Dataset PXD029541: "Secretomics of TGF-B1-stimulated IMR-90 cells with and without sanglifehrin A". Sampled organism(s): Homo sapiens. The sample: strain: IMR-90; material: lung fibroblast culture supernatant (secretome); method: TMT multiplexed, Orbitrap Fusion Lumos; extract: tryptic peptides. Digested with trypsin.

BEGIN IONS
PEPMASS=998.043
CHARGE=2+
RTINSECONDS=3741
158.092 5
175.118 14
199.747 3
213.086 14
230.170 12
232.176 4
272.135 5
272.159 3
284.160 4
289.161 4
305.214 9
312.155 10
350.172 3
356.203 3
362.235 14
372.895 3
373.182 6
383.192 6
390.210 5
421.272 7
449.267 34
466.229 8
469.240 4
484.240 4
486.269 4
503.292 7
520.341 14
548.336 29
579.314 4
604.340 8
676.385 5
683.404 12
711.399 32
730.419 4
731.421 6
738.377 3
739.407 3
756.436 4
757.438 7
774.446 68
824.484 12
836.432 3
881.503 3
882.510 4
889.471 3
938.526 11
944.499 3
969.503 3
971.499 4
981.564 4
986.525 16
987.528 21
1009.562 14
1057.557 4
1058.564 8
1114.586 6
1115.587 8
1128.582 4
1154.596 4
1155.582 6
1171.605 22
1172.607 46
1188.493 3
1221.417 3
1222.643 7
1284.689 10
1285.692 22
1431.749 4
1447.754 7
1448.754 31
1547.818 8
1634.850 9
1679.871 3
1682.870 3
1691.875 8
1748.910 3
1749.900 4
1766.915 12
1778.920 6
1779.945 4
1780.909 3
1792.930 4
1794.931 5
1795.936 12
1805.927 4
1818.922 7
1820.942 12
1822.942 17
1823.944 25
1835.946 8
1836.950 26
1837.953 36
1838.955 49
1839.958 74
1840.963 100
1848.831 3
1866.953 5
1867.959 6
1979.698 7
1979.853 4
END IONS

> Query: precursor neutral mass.
That works out to 1994.071 Da: (m/z − 1.00728) × 2.

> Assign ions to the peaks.
y1-NH3 (158.09); y1 (175.12); y3-NH3 (272.14); VAT internal (272.16); y3 (289.16); cleaved tag (305.21); PDV internal (312.16); SVY internal (350.17); b1 (362.24); y4-NH3 (373.18); APDV internal (383.19); y4 (390.21); a2 (421.27); b2 (449.27); PDVAT internal (484.24); y5-NH3 (486.27); y5 (503.29); a3 (520.34); b3 (548.34); y6 (604.34); a4 (683.40); b4 (711.40); y8-H2O (756.44); y8 (774.45); b5 (824.48); b6 (881.50); b6 13C (882.51); y9 (889.47); b7 (938.53); y10-NH3 (969.50); a8 (981.56); y10 (986.53); b8 (1009.56); y11 (1057.56); y12 (1114.59); y13 (1171.61); y14 (1284.69); y15 (1447.75)

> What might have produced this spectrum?
(+304.21)-GSVYIGGAPDVATLTGGR - high, 99%

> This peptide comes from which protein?
Basement membrane-specific heparan sulfate proteoglycan core protein (HSPG2, P98160), residues 4330 to 4347.

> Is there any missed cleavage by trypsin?
No missed sites.

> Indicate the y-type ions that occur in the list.
y1, y3, y4, y5, y6, y8, y9, y10, y11, y12, y13, y14 and y15.

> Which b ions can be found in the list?
b1, b2, b3, b4, b5, b6, b7 and b8.